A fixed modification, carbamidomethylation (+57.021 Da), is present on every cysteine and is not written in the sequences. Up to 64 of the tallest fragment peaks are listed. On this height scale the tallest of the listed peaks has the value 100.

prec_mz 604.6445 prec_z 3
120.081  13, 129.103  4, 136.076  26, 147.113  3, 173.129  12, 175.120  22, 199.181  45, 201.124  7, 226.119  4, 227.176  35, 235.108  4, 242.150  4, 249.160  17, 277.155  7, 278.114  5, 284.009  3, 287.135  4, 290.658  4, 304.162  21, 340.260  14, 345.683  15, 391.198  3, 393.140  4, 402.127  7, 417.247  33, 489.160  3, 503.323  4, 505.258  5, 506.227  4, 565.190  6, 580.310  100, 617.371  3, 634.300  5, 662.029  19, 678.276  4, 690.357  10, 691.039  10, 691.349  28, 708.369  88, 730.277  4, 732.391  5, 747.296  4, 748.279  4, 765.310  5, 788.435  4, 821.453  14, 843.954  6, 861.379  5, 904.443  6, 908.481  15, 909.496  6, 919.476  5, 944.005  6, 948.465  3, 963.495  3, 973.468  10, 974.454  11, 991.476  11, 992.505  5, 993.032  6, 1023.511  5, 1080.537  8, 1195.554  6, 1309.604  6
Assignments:
136.076  immonium Y
173.129  SL-CO internal
175.120  y1
199.181  a2
201.124  SL internal
227.176  b2
242.150  LQ internal
249.160  LY-CO internal
277.155  LY internal
278.114  YN internal
287.135  y2-NH3
290.658  y4++
304.162  y2
340.260  b3
345.683  y5-H2O++
391.198  LYN internal
393.140  YND internal
402.127  NDGD internal
417.247  y3
503.323  b4
506.227  LYND internal
580.310  y4
617.371  b5
690.357  y5-H2O
691.349  y5-NH3
708.369  y5
732.391  b6
821.453  y6
904.443  b8
908.481  y7
973.468  b9-H2O
974.454  b9-NH3
991.476  b9
1023.511  y8
1080.537  y9
1195.554  y10
1309.604  y11
Peptide matches:
1. LILYNDGDSLQYIER - 0.99
Modified residues: none | Chemical formula: C81H126N20O27 | Precursor error: +0.8 ppm | Explained intensity: 81% | Residues whose order the peaks leave open: none

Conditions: The sample was taken from Homo sapiens. The digesting enzyme was trypsin. Method used for fragmentation: HCD.